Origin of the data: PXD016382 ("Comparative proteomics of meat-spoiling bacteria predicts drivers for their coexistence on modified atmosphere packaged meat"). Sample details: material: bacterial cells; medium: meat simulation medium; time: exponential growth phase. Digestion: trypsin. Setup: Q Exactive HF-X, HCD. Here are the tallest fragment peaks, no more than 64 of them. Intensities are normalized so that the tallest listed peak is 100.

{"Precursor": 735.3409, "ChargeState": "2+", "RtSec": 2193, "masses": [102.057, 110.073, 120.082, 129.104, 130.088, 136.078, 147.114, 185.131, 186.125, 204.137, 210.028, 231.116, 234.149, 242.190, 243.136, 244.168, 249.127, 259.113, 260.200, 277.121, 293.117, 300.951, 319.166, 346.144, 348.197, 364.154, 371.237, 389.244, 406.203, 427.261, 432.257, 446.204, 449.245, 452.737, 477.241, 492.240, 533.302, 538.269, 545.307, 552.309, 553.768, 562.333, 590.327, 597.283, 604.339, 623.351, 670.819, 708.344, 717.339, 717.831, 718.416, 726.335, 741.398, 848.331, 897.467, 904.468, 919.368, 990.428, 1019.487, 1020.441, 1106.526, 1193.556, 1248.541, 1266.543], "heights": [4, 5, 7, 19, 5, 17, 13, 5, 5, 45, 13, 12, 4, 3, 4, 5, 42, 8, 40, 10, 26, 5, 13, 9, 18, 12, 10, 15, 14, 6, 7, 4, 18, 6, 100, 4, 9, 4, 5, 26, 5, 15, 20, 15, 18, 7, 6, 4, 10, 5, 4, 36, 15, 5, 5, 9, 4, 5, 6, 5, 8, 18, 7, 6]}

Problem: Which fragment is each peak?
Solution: y(1)+ +K 147.114, y(2)+ +G 204.137, y(3)+ +D 319.166, y(5)+ +TL 533.302, y(6)+ +A 604.339, y(7)+ +H 741.398, y(8)+ +Y 904.468, y(8)++ 452.737, y(9)+ +D 1019.487, y(10)+ +S 1106.526, y(10)++ 553.768, y(11)+ +S 1193.556, y(11)++ 597.283, y(12)++ +F 670.819, b(2)+ +EF 277.121, b(3)+ +S 364.154, b(11)+ 1266.543, y(1)-H2O+ 129.104, y(1)-NH3+ 130.088, y(2)-H2O+ 186.125, b(2)-H2O+ 259.113, b(3)-H2O+ 346.144, b(7)-H2O+ 848.331, b(8)-H2O+ 919.368, b(11)-H2O+ 1248.541, a(1)+ 102.057, a(2)+ 249.127, p-H2O++ 726.335, immonium H 110.073, immonium F 120.082, immonium Y 136.078

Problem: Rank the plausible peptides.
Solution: EFSSDYHATLDGK (confidence 99%)

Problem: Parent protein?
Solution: Thiol reductant ABC exporter subunit CydD (cydD, A0AAW8R6M4, Carnobacterium divergens), residues 289 to 301.